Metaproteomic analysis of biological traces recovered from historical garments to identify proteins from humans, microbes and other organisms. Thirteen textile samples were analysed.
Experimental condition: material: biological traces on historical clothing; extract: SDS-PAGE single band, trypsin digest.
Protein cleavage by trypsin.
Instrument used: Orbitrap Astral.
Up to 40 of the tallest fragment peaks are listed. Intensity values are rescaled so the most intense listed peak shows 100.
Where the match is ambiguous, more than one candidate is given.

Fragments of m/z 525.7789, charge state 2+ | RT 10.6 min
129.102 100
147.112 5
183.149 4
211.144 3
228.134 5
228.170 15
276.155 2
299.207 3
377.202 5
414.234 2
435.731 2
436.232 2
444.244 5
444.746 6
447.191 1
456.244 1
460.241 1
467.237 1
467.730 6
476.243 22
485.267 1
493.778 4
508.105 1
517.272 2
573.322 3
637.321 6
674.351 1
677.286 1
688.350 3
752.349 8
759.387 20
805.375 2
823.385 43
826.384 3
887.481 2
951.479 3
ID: VKADLM(ox)TEK
Match confidence: 0.99
Mods: oxidation on M6 | Monoisotopic mass: 1049.5427 Da | Precursor mass error: +0.5 ppm | Intensity explained: 90% | Neutral mass: 1049.543 Da | Order taken from the database: L5-M6
Peaks accounted for: y1-H2O (129.102), y1 (147.112), b2-NH3 (211.144), b2 (228.170), y2 (276.155), b3 (299.207), y3 (377.202), b4 (414.234), y8-CH4SO++ (444.244), internal ADLM(ox) (447.191), y4-CH4SO (460.241), y8-H2O++ (467.237), y8-NH3++ (467.730), y8++ (476.243), precursor-CH4SO++ (493.778), y5-CH4SO (573.322), y5 (637.321), b6 (674.351), y6-CH4SO (688.350), y6 (752.349), y7-CH4SO (759.387), y7-H2O (805.375), y7 (823.385), y8-CH4SO (887.481), y8 (951.479)